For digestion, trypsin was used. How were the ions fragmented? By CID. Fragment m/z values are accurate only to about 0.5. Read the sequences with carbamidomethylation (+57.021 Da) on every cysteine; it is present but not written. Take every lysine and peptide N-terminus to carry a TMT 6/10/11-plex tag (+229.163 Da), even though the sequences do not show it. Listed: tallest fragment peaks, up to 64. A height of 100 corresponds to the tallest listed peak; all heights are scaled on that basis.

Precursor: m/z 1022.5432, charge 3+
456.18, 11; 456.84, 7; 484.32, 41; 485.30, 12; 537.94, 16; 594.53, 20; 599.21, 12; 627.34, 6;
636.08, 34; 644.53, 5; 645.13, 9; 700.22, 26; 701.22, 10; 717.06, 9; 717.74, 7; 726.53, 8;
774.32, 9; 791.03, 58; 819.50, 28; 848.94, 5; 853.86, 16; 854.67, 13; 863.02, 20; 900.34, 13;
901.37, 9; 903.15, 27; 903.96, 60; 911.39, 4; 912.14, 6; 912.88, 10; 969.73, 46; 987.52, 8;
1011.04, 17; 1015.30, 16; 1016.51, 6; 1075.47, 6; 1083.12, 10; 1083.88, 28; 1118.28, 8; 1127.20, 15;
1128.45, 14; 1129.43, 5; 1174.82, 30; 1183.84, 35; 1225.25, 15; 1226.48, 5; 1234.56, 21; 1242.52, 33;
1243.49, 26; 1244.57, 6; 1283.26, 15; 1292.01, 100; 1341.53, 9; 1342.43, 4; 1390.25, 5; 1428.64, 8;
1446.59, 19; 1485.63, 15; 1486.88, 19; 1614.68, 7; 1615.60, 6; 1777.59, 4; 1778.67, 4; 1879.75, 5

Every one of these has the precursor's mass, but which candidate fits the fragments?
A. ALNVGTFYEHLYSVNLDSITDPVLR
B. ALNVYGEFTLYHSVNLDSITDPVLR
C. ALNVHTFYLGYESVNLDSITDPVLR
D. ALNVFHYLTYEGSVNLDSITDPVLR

Chosen: D (ALNVFHYLTYEGSVNLDSITDPVLR). A count of matched b and y ions gives 20 for A, 20 for B, 22 for C and 31 for D.

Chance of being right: 99%
Identified fragments:
484.32 → y4+
599.21 → y5+
700.22 → y6+
900.34 → y8+
1015.30 → y9+
1128.45 → y10+
1242.52 → y11+
1341.53 → y12+
1428.64 → y13+
1485.63 → y14+
1614.68 → y15+
1777.59 → y16+
627.34 → b4+
774.32 → b5+
911.39 → b6+
456.18 → b6++
537.94 → b7++
594.53 → b8++
645.13 → b9++
726.53 → b10++
791.03 → b11++
819.50 → b12++
863.02 → b13++
912.88 → b14++
969.73 → b15++
1083.88 → b17++
1127.20 → b18++
1183.84 → b19++
1234.56 → b20++
1292.01 → b21++
1446.59 → b24++
987.52 → y18-H2O++
853.86 → b13-H2O++
1225.25 → b20-H2O++
903.96 → b14-NH3++ or b14-H2O++
1174.82 → b19-H2O++ or b19-NH3++
485.30 → y4+ M+1
701.22 → y6+ M+1
901.37 → y8+ M+1
1129.43 → y10+ M+1
1243.49 → y11+ M+1
1342.43 → y12+ M+1
1615.60 → y15+ M+1
1778.67 → y16+ M+1